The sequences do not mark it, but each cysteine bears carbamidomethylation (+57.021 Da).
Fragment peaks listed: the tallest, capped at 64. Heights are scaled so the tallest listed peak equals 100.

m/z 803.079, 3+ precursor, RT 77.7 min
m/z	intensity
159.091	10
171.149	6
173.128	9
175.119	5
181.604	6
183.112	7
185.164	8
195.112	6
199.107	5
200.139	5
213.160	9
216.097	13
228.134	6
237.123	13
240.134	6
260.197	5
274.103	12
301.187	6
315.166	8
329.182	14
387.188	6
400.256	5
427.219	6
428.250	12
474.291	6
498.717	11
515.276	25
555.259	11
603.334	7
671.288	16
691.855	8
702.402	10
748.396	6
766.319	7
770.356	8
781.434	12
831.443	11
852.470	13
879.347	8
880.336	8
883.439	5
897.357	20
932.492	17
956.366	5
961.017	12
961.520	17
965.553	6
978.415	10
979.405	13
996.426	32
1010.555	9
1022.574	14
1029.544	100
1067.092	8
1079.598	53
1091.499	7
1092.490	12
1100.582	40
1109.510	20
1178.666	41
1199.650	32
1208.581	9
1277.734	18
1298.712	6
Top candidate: TYNCGLGMVLVVAPTEVEDVLK [99%]
Chemical formula: C106H175N25O34S2; Matched intensity: 54%; Backbone bonds with an ion: 13 of 21; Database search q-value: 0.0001; Observed mass: 2406.215 Da
Assigned peaks:
- 185.164: int(VL-CO)
- 199.107: int(PT)
- 213.160: int(VL)
- 228.134: int(GLG)
- 237.123: a2
- 260.197: y2
- 427.219: int(PTEV)
- 474.291: y4
- 515.276: y9++
- 603.334: y5
- 671.288: int(PTEVED)
- 702.402: y6
- 766.319: b7
- 831.443: y7
- 879.347: b8-H2O
- 880.336: b8-NH3
- 897.357: b8
- 932.492: y8
- 978.415: b9-H2O
- 979.405: b9-NH3
- 996.426: b9
- 1029.544: y9
- 1091.499: b10-H2O
- 1092.490: b10-NH3
- 1100.582: y10
- 1109.510: b10
- 1199.650: y11
- 1208.581: b11
- 1298.712: y12
Probably co-isolated: SGAIVVGGLAGFIFAAR/2 at m/z 803.46, with y1 175.119, b3 216.097, b4 329.182, b5 428.250, y7 781.434, y8 852.470, y9 965.553, y10 1022.574, y11 1079.598, y12 1178.666, y13 1277.734

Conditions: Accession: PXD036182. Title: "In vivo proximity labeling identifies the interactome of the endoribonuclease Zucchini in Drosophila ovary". The sample material stems from Drosophila melanogaster. Peptides were produced with trypsin as the protease. Fragmentation: HCD; instrument: Orbitrap Eclipse.